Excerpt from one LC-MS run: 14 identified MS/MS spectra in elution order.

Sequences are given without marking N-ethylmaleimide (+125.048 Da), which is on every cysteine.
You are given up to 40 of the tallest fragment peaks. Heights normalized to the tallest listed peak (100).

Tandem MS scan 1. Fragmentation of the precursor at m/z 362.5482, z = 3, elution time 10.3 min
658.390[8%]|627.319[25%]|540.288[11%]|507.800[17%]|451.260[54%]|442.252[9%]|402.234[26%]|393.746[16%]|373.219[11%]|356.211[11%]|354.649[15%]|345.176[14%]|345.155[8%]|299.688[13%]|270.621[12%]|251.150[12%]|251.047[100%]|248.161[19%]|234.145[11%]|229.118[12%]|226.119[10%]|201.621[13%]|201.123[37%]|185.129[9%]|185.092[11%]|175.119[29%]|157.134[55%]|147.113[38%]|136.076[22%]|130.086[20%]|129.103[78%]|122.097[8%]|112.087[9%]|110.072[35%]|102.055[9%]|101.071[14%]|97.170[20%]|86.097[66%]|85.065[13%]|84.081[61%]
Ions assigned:
147.113: y1
234.145: y2
402.234: y4
201.621: y4^2
658.390: y6
393.746: y7^2
451.260: y8^2
507.800: y9^2
185.129: b2
129.103: y1-H2O
130.086: y1-NH3
442.252: y8-H2O^2
157.134: a2
84.081: imm K-NH3
86.097: imm L/I
101.071: imm Q
Proposed peptide: ALDKQKPASK - 99%
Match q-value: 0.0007
Residues whose order the peaks leave open: Q5-K6, P7-A8

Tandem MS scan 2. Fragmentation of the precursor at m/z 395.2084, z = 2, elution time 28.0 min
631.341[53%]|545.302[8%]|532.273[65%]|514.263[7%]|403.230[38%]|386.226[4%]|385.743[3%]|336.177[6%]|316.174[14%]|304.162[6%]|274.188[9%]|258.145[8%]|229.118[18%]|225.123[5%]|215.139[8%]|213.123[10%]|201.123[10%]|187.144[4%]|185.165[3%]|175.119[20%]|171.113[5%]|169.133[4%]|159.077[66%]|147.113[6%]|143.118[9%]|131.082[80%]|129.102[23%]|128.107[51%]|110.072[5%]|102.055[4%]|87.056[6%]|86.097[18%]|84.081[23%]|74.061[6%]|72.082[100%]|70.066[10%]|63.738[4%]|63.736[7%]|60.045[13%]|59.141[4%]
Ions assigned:
175.119: y1
304.162: y2
403.230: y3
532.273: y4
631.341: y5
316.174: y5^2
159.077: b2
258.145: b3
514.263: y4-H2O
60.045: a1
131.082: a2
143.118: internal AV-CO
171.113: internal AV
201.123: internal VE-CO
229.118: internal VE
72.082: imm V
102.055: imm E
Proposed peptide: SAVEVER - 98%
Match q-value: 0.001
Protein's organism: Drosophila melanogaster
Residues whose order the peaks leave open: S1-A2

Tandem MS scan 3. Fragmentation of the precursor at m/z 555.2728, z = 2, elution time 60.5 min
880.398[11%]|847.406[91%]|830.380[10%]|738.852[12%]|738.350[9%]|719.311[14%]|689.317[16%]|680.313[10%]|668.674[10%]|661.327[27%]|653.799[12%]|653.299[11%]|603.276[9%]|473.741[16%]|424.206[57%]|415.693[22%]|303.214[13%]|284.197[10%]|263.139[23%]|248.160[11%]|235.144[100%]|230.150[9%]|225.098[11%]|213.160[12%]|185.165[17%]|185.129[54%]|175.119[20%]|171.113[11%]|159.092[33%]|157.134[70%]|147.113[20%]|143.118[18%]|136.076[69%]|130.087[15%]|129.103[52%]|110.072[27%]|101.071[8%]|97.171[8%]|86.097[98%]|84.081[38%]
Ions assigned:
147.113: y1
303.214: y2
661.327: y5
847.406: y6
424.206: y6^2
473.741: y7^2
263.139: b2
129.103: y1-H2O
130.087: y1-NH3
830.380: y6-NH3
415.693: y6-NH3^2
235.144: a2
84.081: imm K-NH3
136.076: imm Y
159.092: imm W
Proposed peptide: YVWNEDRK - 99%
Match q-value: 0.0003
Residues whose order the peaks leave open: N4-D6

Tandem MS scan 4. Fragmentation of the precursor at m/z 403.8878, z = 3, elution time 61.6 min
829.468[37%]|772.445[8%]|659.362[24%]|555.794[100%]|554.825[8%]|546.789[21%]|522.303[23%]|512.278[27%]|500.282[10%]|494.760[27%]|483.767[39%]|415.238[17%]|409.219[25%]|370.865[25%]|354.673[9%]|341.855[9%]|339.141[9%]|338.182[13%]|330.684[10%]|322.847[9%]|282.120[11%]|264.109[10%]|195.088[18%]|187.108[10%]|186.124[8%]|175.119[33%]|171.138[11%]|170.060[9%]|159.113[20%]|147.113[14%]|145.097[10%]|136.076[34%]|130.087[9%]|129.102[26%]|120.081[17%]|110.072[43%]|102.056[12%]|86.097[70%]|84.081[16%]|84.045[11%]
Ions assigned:
175.119: y1
338.182: y2
409.219: y3
522.303: y4
659.362: y5
772.445: y6
829.468: y7
415.238: y7^2
483.767: y8^2
322.847: y8^3
512.278: y9^2
341.855: y9^3
555.794: y10^2
370.865: y10^3
187.108: b2
546.789: y10-H2O^2
159.113: a2
195.088: internal GH
264.109: internal SGH-H2O
282.120: internal SGH
339.141: internal SGHG
86.097: imm L/I
110.072: imm H
136.076: imm Y
Proposed peptide: VSGHGLHLAYR - 99%
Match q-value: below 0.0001
Residues whose order the peaks leave open: none

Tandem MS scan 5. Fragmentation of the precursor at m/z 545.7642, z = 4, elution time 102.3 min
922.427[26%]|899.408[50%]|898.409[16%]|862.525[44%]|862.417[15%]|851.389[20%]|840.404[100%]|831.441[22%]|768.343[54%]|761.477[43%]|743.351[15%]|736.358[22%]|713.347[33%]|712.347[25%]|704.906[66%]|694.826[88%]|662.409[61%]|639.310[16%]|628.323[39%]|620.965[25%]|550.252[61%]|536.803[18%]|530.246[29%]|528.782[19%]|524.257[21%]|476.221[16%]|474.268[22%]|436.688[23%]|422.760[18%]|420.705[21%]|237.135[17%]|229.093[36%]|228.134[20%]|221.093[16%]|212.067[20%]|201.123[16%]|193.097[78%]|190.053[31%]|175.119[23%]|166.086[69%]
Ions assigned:
175.119: y1
628.323: y4
743.351: y5
840.404: y6
420.705: y6^2
862.417: y13^2
620.965: y14^3
221.093: b2
436.688: b7^2
550.252: b9^2
476.221: y7-NH3^2
922.427: y14-NH3^2
768.343: b13-NH3^2
193.097: a2
Proposed peptide: GYVHHYDINIQPDKCPR - 99%
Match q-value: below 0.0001
Protein's organism: Drosophila melanogaster
Residues whose order the peaks leave open: G1-Y2, H5-D7, I8-N9, I10-Q11, K14-P16

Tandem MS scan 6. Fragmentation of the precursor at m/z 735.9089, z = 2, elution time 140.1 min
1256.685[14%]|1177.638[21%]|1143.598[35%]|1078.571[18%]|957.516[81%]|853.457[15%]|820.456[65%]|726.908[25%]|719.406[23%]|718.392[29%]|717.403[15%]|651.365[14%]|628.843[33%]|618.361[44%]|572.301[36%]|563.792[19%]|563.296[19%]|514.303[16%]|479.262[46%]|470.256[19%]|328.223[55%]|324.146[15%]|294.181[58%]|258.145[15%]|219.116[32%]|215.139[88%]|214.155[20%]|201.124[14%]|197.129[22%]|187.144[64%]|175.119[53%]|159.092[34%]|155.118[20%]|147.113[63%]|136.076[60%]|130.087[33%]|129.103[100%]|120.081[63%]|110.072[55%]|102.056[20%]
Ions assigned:
147.113: y1
294.181: y2
618.361: y5
719.406: y6
820.456: y7
957.516: y8
479.262: y8^2
1143.598: y9
572.301: y9^2
1256.685: y10
628.843: y10^2
215.139: b2
328.223: b3
514.303: b4
651.365: b5
853.457: b7
1078.571: b9
1177.638: b10
129.103: y1-H2O
130.087: y1-NH3
470.256: y8-H2O^2
563.296: y9-H2O^2
563.792: y9-NH3^2
197.129: b2-H2O
187.144: a2
726.908: prec-H2O^2
324.146: internal WH
110.072: imm H
120.081: imm F
159.092: imm W
Proposed peptide: TLLWHTTPQVFK - 99%
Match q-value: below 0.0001
Protein's organism: Drosophila melanogaster
Residues whose order the peaks leave open: T1-L2, P8-Q9

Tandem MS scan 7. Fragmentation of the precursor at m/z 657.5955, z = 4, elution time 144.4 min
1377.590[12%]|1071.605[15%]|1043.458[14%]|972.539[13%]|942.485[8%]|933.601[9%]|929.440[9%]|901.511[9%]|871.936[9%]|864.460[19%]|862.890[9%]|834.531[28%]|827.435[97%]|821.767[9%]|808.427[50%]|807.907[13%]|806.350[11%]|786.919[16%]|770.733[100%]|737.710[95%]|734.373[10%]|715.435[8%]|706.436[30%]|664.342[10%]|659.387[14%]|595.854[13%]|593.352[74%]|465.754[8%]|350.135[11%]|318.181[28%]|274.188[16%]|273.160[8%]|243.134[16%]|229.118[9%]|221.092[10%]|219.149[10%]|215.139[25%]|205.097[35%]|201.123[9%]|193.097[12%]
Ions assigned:
593.352: y5
706.436: y6
834.531: y7
933.601: y8
595.854: y10^2
737.710: y18^3
770.733: y19^3
808.427: y20^3
827.435: y21^3
205.097: b2
318.181: b3
201.123: internal VT
229.118: internal EV
Proposed peptide: FGLVTNREEFEDQEVKLPAHLR - 90%
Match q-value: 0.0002
Protein's organism: Drosophila melanogaster
Residues whose order the peaks leave open: T5-D12, Q13-E14, P18-R22

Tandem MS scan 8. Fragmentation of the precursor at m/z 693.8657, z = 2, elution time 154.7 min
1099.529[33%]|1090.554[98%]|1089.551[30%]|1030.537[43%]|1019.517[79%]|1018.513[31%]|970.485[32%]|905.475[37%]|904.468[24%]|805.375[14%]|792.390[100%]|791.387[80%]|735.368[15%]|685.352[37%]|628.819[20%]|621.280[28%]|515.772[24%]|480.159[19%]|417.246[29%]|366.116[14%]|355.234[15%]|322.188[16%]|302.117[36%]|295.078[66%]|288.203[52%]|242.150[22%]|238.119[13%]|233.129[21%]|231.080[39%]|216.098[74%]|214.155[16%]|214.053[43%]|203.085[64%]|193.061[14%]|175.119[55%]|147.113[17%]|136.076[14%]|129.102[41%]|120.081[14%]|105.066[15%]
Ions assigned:
175.119: y1
288.203: y2
417.246: y3
970.485: b8
1099.529: b9
685.352: prec-NH3^2
Proposed peptide: RDLEEVLDEIR - 90%
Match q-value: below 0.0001
Protein's organism: Drosophila melanogaster
Residues whose order the peaks leave open: R1-D8
Probable co-eluting peptide: M(+15.99)M(+15.99)ANLGLCAFR (2+, m/z 692.31): b2 295.078, y2 322.188, b3 366.116, b4 480.159, y4 621.280, y6 791.387, y7 904.468, y8 1018.513, y9 1089.551

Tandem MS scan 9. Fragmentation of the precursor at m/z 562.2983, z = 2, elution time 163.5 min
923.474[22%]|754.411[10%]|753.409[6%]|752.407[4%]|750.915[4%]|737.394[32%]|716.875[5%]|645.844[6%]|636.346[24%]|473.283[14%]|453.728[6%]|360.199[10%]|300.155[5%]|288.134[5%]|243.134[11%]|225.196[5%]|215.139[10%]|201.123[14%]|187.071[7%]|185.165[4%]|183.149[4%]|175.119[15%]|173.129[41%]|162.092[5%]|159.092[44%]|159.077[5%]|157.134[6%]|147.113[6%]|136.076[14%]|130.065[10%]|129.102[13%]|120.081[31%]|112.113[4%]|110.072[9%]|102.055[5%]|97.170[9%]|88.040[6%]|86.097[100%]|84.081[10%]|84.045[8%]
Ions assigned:
175.119: y1
360.199: y3
473.283: y4
636.346: y5
737.394: y6
923.474: y7
201.123: b2
453.728: y7-NH3^2
173.129: a2
288.134: internal WT
86.097: imm L/I
136.076: imm Y
159.092: imm W
Proposed peptide: SLWTYLANR - 99%
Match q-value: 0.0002
Protein's organism: Drosophila melanogaster
Residues whose order the peaks leave open: S1-L2, A7-N8

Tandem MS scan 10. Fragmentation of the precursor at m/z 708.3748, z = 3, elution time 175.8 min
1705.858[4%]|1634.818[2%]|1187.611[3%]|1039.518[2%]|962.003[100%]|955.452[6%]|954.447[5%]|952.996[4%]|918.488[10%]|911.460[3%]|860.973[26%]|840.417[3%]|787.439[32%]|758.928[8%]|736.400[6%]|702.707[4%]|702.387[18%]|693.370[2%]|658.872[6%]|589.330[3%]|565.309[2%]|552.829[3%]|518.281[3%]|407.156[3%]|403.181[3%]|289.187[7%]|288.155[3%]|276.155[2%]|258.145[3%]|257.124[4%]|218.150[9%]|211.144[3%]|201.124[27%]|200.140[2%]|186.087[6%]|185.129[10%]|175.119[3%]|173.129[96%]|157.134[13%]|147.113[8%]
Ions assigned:
147.113: y1
218.150: y2
289.187: y3
589.330: y6
736.400: y7
552.829: y10^2
658.872: y12^2
702.387: y13^2
758.928: y14^2
787.439: y15^2
860.973: y16^2
918.488: y17^2
962.003: y18^2
201.124: b2
288.155: b3
403.181: b4
200.140: y2-H2O
952.996: y18-H2O^2
173.129: a2
702.707: prec-NH3^3
258.145: internal GIS
407.156: internal SDFG
Proposed peptide: TVSDFGISPDRVIFSNVAAK - 99%
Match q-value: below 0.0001
Protein's organism: Drosophila melanogaster
Residues whose order the peaks leave open: T1-V2, P9-D10, R11-I13, S15-V17

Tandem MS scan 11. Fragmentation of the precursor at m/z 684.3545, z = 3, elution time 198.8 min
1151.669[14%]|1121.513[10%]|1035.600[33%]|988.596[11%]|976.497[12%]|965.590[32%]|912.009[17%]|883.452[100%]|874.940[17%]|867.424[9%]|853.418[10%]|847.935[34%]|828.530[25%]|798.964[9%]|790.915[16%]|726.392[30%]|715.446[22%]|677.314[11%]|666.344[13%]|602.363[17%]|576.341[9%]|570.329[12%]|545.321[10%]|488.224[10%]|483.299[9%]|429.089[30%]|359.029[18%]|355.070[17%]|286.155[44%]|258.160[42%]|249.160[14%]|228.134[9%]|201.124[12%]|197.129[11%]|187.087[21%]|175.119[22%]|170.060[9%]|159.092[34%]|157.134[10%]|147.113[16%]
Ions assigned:
175.119: y1
602.363: y5
715.446: y6
828.530: y7
965.590: y8
483.299: y8^2
1151.669: y9
576.341: y9^2
726.392: y12^2
790.915: y13^2
847.935: y14^2
883.452: y15^2
976.497: y16^2
286.155: b2
874.940: y15-NH3^2
258.160: a2
159.092: imm W
Proposed peptide: VWANEGNEWHLIQSVIR - 99%
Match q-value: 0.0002
Protein's organism: Drosophila melanogaster
Residues whose order the peaks leave open: G6-E8, Q13-I16

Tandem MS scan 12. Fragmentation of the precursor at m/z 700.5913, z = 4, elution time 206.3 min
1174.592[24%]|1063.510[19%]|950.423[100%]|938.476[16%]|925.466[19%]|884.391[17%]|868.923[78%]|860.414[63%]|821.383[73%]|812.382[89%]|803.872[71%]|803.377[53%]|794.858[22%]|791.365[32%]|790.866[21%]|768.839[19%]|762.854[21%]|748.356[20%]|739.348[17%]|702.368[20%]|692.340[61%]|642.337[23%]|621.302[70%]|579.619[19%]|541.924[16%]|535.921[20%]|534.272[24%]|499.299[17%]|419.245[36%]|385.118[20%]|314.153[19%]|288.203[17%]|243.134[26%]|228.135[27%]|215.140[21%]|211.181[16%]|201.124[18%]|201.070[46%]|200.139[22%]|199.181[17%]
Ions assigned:
288.203: y2
419.245: y3
534.272: y4
621.302: y5
692.340: y6
821.383: y7
950.423: y8
1063.510: y9
748.356: b14^2
812.382: b15^2
541.924: b15^3
868.923: b16^2
579.619: b16^3
925.466: b17^2
803.377: y7-H2O
739.348: b14-H2O^2
803.872: b15-NH3^2
860.414: b16-NH3^2
215.140: internal LE-CO
243.134: internal LE
Proposed peptide: QDM(+15.99)PSALHRVEGASQLLEEASDMLR - 90%
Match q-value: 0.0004
Protein's organism: Drosophila melanogaster
Residues whose order the peaks leave open: Q1-S14, L24-R25

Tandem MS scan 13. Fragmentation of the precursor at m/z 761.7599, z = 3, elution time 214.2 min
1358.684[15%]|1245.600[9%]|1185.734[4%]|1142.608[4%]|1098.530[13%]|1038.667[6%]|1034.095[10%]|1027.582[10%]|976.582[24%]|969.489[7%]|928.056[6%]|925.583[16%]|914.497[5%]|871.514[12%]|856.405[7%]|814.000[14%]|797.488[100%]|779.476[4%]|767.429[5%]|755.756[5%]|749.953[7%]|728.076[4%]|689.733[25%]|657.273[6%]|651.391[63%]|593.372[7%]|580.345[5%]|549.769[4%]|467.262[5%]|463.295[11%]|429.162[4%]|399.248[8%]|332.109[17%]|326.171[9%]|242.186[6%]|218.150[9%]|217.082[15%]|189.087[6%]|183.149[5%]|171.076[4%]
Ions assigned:
218.150: y2
797.488: y7
399.248: y7^2
925.583: y8
463.295: y8^2
1038.667: y9
1185.734: y10
593.372: y10^2
749.953: y13^2
814.000: y14^2
871.514: y15^2
928.056: y16^2
976.582: y17^2
651.391: y17^3
1034.095: y18^2
689.733: y18^3
728.076: y19^3
217.082: b2
332.109: b3
429.162: b4
657.273: b6
856.405: b8
969.489: b9
1098.530: b10
549.769: b10^2
1245.600: b11
1358.684: b12
189.087: a2
755.756: prec-H2O^3
242.186: internal LK
326.171: internal DPL
467.262: internal PLQQ
580.345: internal PLQQL
Proposed peptide: TDDPLDKAIEFLKPLQQLAK - 99%
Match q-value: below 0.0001
Protein's organism: Drosophila melanogaster
Residues whose order the peaks leave open: P14-L18, A19-K20

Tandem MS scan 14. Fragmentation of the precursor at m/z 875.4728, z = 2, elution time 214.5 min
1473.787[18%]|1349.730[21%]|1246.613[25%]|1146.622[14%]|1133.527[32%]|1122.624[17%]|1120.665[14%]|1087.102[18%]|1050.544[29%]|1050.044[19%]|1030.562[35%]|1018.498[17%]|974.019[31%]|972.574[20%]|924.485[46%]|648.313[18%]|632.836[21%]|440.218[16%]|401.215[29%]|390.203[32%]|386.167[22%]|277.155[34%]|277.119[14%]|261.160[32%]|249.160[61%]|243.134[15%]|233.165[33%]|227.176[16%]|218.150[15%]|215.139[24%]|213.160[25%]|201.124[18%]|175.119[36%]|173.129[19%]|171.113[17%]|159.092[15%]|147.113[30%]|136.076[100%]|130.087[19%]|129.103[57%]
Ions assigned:
147.113: y1
218.150: y2
972.574: y9
1473.787: y14
277.155: b2
129.103: y1-H2O
130.087: y1-NH3
201.124: y2-NH3
249.160: a2
136.076: imm Y
Proposed peptide: LYGDDTLDSVLNIIAK - 90%
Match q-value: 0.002
Protein's organism: Drosophila melanogaster
Residues whose order the peaks leave open: L1-Y2, G3-L7, D8-I14
Probable co-eluting peptide: LFELLDQEIYYFR (2+, m/z 874.95): y1 175.119, b2 261.160, b3 390.203, y4 648.313, y7 1018.498, y8 1133.527, y9 1246.613

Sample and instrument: Organism: Drosophila melanogaster. Proteins were cut into peptides with trypsin. The peptide ions were fragmented by HCD; the mass spectrometer was Q Exactive Plus.